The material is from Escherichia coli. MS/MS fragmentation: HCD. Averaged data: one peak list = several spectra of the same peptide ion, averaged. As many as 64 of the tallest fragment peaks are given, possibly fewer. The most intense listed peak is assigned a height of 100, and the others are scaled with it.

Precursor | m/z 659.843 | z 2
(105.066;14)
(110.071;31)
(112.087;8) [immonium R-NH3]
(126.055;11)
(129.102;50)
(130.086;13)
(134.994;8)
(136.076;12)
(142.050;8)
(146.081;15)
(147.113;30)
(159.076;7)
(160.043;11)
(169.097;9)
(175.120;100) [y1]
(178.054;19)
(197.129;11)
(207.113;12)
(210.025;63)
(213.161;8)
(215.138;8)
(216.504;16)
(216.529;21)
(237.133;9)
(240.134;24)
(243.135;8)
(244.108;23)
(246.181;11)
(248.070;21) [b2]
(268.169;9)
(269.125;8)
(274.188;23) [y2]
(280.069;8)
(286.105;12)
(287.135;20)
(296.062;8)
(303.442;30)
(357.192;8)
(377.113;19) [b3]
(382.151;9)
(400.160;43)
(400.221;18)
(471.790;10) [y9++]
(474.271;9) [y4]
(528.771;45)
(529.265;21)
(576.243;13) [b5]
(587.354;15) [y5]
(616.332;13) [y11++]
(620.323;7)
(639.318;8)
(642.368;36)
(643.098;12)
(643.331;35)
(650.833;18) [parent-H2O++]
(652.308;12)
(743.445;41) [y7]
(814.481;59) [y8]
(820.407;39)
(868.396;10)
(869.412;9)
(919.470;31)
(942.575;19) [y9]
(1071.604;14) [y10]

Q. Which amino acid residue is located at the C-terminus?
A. Arginine (R)

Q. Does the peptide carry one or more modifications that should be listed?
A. Yes, list carbamidomethylation on C2.

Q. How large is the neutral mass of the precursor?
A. With 1.00728 as the proton mass, (m/z − 1.00728) × 2 = 1317.671 Da.

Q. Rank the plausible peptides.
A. SC[Carbamidomethyl]EKAGVLAEVR (near certain, 99%)